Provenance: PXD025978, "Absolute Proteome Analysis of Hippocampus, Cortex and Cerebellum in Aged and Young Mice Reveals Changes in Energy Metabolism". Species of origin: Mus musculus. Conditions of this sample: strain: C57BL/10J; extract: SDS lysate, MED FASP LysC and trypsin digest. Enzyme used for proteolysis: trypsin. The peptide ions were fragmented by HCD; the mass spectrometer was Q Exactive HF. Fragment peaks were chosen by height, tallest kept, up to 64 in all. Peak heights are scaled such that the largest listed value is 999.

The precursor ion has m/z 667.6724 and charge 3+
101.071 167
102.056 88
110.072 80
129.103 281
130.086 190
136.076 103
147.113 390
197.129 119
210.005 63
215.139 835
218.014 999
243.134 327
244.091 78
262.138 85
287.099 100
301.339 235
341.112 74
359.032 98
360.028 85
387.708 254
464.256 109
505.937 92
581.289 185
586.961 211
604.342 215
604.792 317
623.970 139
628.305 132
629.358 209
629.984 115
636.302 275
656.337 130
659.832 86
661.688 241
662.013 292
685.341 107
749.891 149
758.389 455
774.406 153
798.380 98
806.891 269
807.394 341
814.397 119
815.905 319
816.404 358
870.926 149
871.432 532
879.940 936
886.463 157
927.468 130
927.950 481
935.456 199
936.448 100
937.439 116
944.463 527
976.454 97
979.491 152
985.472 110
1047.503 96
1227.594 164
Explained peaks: imm. Q (101.071), imm. E (102.056), y1-H2O (129.103), y1-NH3 (130.086), y1 (147.113), a2 (215.139), b2 (243.134), QD internal (244.091), y2 (262.138), y6++ (387.708), b5-H2O (581.289), y15+++ (586.961), y13-NH3++ (749.891), y13++ (758.389), y6 (774.406), y14-H2O++ (806.891), y14-NH3++ (807.394), y14++ (815.905), y14++ isotope (816.404), y15-H2O++ (870.926), y7-H2O (871.432), y15++ (879.940), b16++ (927.950), y16-H2O++ (935.456), y16++ (944.463), y8 (976.454), y9 (1047.503), b11 (1227.594)
Best match: LEQDLRAQASDNREIDK 0.99
Mods: none | Cleavages seen: 9 of 16 | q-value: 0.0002 | Protein: Phosphatidylinositol 3-kinase regulatory subunit beta (Pik3r2, O08908) | Location: 536-552 | Taxon: Mus musculus | Neutral mass: 1999.995 Da